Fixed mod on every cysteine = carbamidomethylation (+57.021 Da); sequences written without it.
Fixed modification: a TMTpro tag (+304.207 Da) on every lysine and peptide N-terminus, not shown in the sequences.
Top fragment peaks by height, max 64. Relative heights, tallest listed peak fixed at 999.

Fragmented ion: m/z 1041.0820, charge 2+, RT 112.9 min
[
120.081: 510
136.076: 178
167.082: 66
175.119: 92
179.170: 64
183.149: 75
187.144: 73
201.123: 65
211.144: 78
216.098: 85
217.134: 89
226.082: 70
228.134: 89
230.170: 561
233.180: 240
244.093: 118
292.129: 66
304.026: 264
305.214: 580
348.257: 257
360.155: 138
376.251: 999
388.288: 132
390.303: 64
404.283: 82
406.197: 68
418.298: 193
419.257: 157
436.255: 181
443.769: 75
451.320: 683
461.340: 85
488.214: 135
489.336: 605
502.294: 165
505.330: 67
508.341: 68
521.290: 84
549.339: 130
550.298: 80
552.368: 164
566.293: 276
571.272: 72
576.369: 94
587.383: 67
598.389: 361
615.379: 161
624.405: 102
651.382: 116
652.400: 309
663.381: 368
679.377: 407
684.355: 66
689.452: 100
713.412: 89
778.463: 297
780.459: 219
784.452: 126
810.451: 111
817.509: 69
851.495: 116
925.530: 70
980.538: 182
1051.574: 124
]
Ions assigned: [(451.320, "y1 +K"), (598.389, "y2 +F"), (713.412, "y3 +D"), (784.452, "y4 +A"), (376.251, "b1 +A"), (489.336, "b2 +L"), (652.400, "b3 +Y"), (780.459, "b4 +Q"), (851.495, "b5 +A"), (980.538, "b6 +E"), (1051.574, "b7 +A"), (348.257, "a1"), (461.340, "a2"), (624.405, "a3"), (292.129, "int. YQ"), (120.081, "immonium F"), (136.076, "immonium Y"), (305.214, "whole tag")]
Assignment: ALYQAEAFVADFK (near certain)
Theoretical neutral mass: 2080.1490 Da
Precursor mass error: +0.2 ppm
Matched intensity: 47%
Bonds covered: 11 of 12
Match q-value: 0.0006

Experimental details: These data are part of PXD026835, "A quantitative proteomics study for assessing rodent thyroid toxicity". Derived from Rattus norvegicus. Conditions of this sample: strain: Wistar (RjHan:WI), male; material: liver; fraction: 1. Enzyme: trypsin. Spectra from Q Exactive HF, fragmentation method HCD.